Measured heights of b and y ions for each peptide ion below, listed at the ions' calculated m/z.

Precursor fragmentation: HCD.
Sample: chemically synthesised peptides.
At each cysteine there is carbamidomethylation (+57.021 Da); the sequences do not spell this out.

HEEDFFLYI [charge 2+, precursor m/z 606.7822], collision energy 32
- 132.102: 19 [y1]
- 267.109: 17 [b2]
- 295.165: 56 [y2]
- 511.178: 15 [b4]
- 658.247: 64 [b5]
- 805.315: 100 [b6]
- 918.399: 46 [b7]

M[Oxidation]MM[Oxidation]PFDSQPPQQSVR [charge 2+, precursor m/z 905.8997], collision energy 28
- 175.119: 4 [y1]
- 274.187: 1 [y2]
- 279.083: 23 [b2]
- 361.219: 7 [y3]
- 426.119: 22 [b3]
- 489.278: 6 [y4]
- 670.240: 2 [b5]
- 693.344: 4 [y12(2+)]
- 714.389: 10 [y6]
- 766.862: 12 [y13(2+)]
- 785.267: 5 [b6]
- 811.442: 100 [y7]
- 939.501: 8 [y8]
- 1000.357: 12 [b8]
- 1026.533: 17 [y9]
- 1141.560: 9 [y10]
- 1288.628: 1 [y11]
- 1385.681: 36 [y12]
- 1532.716: 2 [y13]

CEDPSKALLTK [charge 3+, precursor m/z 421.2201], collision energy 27
- 147.113: 14 [y1]
- 237.668: 1 [y4(2+)]
- 248.160: 15 [y2]
- 273.186: 1 [y5(2+)]
- 290.081: 16 [b2]
- 337.234: 3 [y6(2+)]
- 359.147: 1 [b6(2+)]
- 361.245: 12 [y3]
- 380.750: 4 [y7(2+)]
- 394.666: 2 [b7(2+)]
- 405.107: 46 [b3]
- 429.276: 100 [y8(2+)]
- 451.208: 1 [b8(2+)]
- 474.329: 10 [y4]
- 486.790: 18 [y9(2+)]
- 502.160: 2 [b4]
- 545.366: 21 [y5]
- 551.311: 9 [y10(2+)]
- 589.192: 3 [b5]
- 673.461: 8 [y6]
- 760.493: 13 [y7]
- 788.324: 3 [b7]
- 857.545: 2 [y8]
- 901.408: 3 [b8]
- 1014.492: 1 [b9]

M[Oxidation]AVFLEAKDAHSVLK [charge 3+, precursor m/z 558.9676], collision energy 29
- 147.113: 16 [y1]
- 219.080: 28 [b2]
- 260.197: 12 [y2]
- 292.182: 2 [y5(2+)]
- 318.148: 28 [b3]
- 327.700: 7 [y6(2+)]
- 359.265: 5 [y3]
- 385.214: 4 [y7(2+)]
- 446.297: 7 [y4]
- 449.261: 5 [y8(2+)]
- 465.217: 2 [b4]
- 484.780: 34 [y9(2+)]
- 511.255: 6 [b9(2+)]
- 549.301: 17 [y10(2+)]
- 578.301: 2 [b5]
- 583.356: 5 [y5]
- 605.843: 26 [y11(2+)]
- 615.303: 3 [b11(2+)]
- 654.393: 10 [y6]
- 658.819: 4 [b12(2+)]
- 679.377: 100 [y12(2+)]
- 707.343: 4 [b6]
- 708.353: 2 [b13(2+)]
- 728.912: 69 [y13(2+)]
- 764.430: 35 [y14(2+)]
- 769.420: 52 [y7]
- 778.380: 1 [b7]
- 897.515: 8 [y8]
- 968.552: 7 [y9]
- 1021.502: 2 [b9]
- 1097.595: 8 [y10]
- 1210.679: 2 [y11]

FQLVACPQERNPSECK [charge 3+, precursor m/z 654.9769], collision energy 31
- 147.113: 4 [y1]
- 276.134: 71 [b2]
- 307.143: 20 [y2]
- 389.218: 17 [b3]
- 436.186: 2 [y3]
- 488.287: 1 [b4]
- 523.218: 1 [y4]
- 574.262: 1 [y9(2+)]
- 620.271: 8 [y5]
- 622.788: 37 [y10(2+)]
- 702.803: 28 [y11(2+)]
- 734.314: 3 [y6]
- 738.322: 60 [y12(2+)]
- 787.856: 55 [y13(2+)]
- 844.398: 100 [y14(2+)]
- 890.415: 3 [y7]
- 908.427: 3 [y15(2+)]
- 1019.457: 2 [y8]
- 1147.516: 1 [y9]
- 1244.569: 19 [y10]
- 1404.599: 2 [y11]
- 1475.637: 2 [y12]

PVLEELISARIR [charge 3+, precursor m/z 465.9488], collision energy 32
- 175.119: 5 [y1]
- 197.128: 13 [b2]
- 258.174: 1 [y4(2+)]
- 288.203: 1 [y2]
- 301.690: 1 [y5(2+)]
- 310.213: 1 [b3]
- 358.232: 1 [y6(2+)]
- 414.774: 7 [y7(2+)]
- 439.255: 1 [b4]
- 444.304: 1 [y3]
- 479.296: 11 [y8(2+)]
- 515.341: 1 [y4]
- 543.817: 21 [y9(2+)]
- 568.298: 1 [b5]
- 600.359: 100 [y10(2+)]
- 602.373: 4 [y5]
- 649.893: 42 [y11(2+)]
- 681.382: 1 [b6]
- 715.457: 3 [y6]
- 828.541: 1 [y7]
- 957.584: 1 [y8]
- 1086.627: 1 [y9]

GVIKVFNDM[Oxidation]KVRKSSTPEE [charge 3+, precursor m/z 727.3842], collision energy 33
- 148.060: 23 [y1]
- 157.097: 23 [b2]
- 270.181: 15 [b3]
- 277.103: 12 [y2]
- 374.156: 100 [y3]
- 398.276: 6 [b4]
- 475.203: 8 [y4]
- 497.345: 29 [b5]
- 624.344: 5 [b11(2+)]
- 654.335: 18 [y11(2+)]
- 768.870: 19 [y13(2+)]
- 842.404: 28 [y14(2+)]
- 873.483: 10 [b8]
- 891.938: 43 [y15(2+)]
- 903.998: 8 [b16(2+)]
- 933.464: 11 [y8]
- 955.986: 25 [y16(2+)]
- 1012.528: 9 [y17(2+)]
- 1032.532: 9 [y9]
- 1160.627: 5 [y10]

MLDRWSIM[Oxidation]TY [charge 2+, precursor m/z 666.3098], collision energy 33
- 182.081: 53 [y1]
- 245.132: 8 [b2]
- 283.129: 63 [y2]
- 360.159: 3 [b3]
- 395.189: 3 [b6(2+)]
- 430.164: 10 [y3]
- 516.260: 21 [b4]
- 525.249: 8 [b8(2+)]
- 575.773: 2 [b9(2+)]
- 702.339: 11 [b5]
- 789.371: 53 [b6]
- 902.455: 100 [b7]
- 972.461: 3 [y7]
- 1049.491: 61 [b8]
- 1087.488: 15 [y8]
- 1150.538: 5 [b9]
- 1200.572: 5 [y9]

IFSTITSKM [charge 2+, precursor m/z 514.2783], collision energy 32
- 150.058: 16 [y1]
- 261.160: 48 [b2]
- 278.153: 29 [y2]
- 348.192: 4 [b3]
- 365.185: 28 [y3]
- 457.736: 4 [y8(2+)]
- 466.233: 46 [y4]
- 579.317: 28 [y5]
- 680.365: 25 [y6]
- 767.397: 100 [y7]
- 914.465: 62 [y8]

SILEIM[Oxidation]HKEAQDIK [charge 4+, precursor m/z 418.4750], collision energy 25
- 147.113: 19 [y1]
- 201.123: 25 [b2]
- 260.197: 64 [y2]
- 375.224: 2 [y3]
- 410.217: 5 [y10(3+)]
- 416.232: 3 [y7(2+)]
- 443.250: 2 [b4]
- 453.231: 7 [y11(3+)]
- 484.762: 7 [y8(2+)]
- 484.765: 7 [b8(2+)]
- 490.926: 100 [y12(3+)]
- 528.620: 2 [y13(3+)]
- 558.279: 17 [y9(2+)]
- 614.821: 65 [y10(2+)]
- 679.343: 52 [y11(2+)]
- 703.362: 5 [y6]
- 703.370: 5 [b6]
- 735.885: 7 [y12(2+)]
- 831.457: 2 [y7]
- 968.516: 5 [y8]
- 968.523: 5 [b8]

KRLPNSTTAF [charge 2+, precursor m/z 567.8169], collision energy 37
- 166.086: 100 [y1]
- 237.123: 46 [y2]
- 285.203: 18 [b2]
- 305.195: 3 [b5(2+)]
- 348.711: 7 [b6(2+)]
- 398.287: 16 [b3]
- 399.235: 5 [b7(2+)]
- 449.759: 15 [b8(2+)]
- 485.277: 10 [b9(2+)]
- 609.383: 30 [b5]
- 696.415: 19 [b6]
- 737.346: 9 [y7]
- 797.463: 20 [b7]
- 898.510: 19 [b8]
- 969.548: 25 [b9]
- 1006.532: 7 [y9]

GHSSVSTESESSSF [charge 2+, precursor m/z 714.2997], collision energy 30
- 166.086: 69 [y1]
- 195.088: 23 [b2]
- 253.118: 100 [y2]
- 468.220: 23 [b5]
- 785.342: 48 [b8]
- 872.374: 29 [b9]
- 1175.481: 33 [b12]

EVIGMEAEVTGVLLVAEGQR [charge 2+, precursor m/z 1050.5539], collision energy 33
- 175.119: 50 [y1]
- 229.118: 40 [b2]
- 360.199: 26 [y3]
- 399.224: 8 [b4]
- 489.242: 8 [y4]
- 560.279: 39 [y5]
- 659.347: 40 [y6]
- 730.344: 8 [b7]
- 772.431: 31 [y7]
- 859.387: 13 [b8]
- 885.515: 44 [y8]
- 984.584: 11 [y9]
- 1041.605: 76 [y10]
- 1142.653: 100 [y11]
- 1241.721: 66 [y12]
- 1370.764: 38 [y13]
- 1441.761: 40 [b14]
- 1441.801: 40 [y14]
- 1570.844: 22 [y15]

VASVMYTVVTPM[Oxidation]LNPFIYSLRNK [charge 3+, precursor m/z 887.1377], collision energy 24
- 147.113: 14 [y1]
- 171.113: 22 [b2]
- 258.145: 20 [b3]
- 357.213: 13 [b4]
- 488.254: 15 [b5]
- 651.317: 10 [b6]
- 780.436: 20 [y6]
- 804.932: 100 [y13(2+)]
- 855.456: 71 [y14(2+)]
- 904.990: 86 [y15(2+)]
- 954.524: 72 [y16(2+)]
- 1005.048: 72 [y17(2+)]
- 1086.580: 87 [y18(2+)]
- 1137.641: 28 [y9]
- 1152.100: 67 [y19(2+)]